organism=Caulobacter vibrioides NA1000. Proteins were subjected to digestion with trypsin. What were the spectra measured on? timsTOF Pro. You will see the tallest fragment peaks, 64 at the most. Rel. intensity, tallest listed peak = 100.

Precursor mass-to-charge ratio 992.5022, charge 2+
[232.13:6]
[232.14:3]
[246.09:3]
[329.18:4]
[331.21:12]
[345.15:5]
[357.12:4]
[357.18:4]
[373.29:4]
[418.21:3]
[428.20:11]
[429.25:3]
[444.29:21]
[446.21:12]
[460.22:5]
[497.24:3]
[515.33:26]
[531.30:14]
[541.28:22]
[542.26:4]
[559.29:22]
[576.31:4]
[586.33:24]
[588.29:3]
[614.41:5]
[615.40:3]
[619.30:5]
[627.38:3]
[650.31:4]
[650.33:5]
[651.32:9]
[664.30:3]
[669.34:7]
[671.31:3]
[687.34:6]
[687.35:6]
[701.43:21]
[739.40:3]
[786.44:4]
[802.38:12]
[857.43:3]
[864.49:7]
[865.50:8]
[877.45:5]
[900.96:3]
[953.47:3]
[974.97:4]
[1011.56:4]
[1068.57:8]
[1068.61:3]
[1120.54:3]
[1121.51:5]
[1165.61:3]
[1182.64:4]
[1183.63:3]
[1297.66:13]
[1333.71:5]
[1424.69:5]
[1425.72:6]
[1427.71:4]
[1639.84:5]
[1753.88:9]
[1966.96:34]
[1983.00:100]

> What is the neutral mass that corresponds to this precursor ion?
From (m/z − 1.00728) × 2 we get 1982.990 Da.

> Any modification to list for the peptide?
No, nothing to report.

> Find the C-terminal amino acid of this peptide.
Arginine, i.e. R.

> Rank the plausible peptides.
* VMNTLQDNGFYSVALVGR [99%]

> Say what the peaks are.
* 515.33 = y5
* 541.28 = b5-H2O
* 559.29 = b5
* 444.29 = y4
* 701.43 = y7
* 531.30 = a5
* 1297.66 = y12
* 331.21 = y3
* 802.38 = b7
* 446.21 = b4
* 428.20 = b4-H2O
* 1753.88 = y16
* 1068.57 = y10
* 864.49 = y8
* 669.34 = b6-H2O
* 687.35 = b6
* 1425.72 = y13
* 460.22 = internal MNTL
* 1639.84 = y15
* 877.45 = y16²⁺
* 345.15 = b3
* 614.41 = y6
* 329.18 = internal NTL
* 542.26 = b5-NH3
* 357.18 = internal LQD
* 1011.56 = y9
* 1182.64 = y11
* 418.21 = a4
* 232.14 = y2
* 497.24 = internal FYSV
* 1165.61 = y11-NH3

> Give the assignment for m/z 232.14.
m/z: 232.14 | Ion: y2 | Description: the last 2 residues (GR), charge 1+